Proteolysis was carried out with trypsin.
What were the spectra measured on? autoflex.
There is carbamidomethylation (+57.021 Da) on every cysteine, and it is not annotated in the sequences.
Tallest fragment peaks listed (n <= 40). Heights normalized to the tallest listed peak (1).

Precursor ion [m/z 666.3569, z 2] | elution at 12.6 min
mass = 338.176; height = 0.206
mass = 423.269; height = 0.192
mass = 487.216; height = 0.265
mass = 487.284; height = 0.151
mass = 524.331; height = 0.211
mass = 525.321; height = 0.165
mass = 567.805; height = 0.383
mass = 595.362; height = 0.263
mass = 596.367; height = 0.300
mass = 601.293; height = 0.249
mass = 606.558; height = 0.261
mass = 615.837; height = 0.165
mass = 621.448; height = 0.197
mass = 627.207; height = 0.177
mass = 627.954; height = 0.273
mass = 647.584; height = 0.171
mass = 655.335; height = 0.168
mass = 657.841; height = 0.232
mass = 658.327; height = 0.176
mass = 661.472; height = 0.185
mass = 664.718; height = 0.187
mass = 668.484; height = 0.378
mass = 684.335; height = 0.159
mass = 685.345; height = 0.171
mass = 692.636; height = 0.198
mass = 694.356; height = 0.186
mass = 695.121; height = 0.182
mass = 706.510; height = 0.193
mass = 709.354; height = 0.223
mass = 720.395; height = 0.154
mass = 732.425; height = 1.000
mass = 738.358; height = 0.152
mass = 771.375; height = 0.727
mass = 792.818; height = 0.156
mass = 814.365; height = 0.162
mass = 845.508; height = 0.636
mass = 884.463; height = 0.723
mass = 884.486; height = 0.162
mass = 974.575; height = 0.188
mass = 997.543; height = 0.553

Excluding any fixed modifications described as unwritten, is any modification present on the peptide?
The answer is no.

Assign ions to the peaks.
  524.331 y4
  595.362 y5
  732.425 y6
  845.508 y7
  487.284 y8^2+
  615.837 y11^2+
  487.216 b5
  657.841 precursor-NH3^2+

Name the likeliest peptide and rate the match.
TGEAQIHAHLVR
How sure: secure, 99%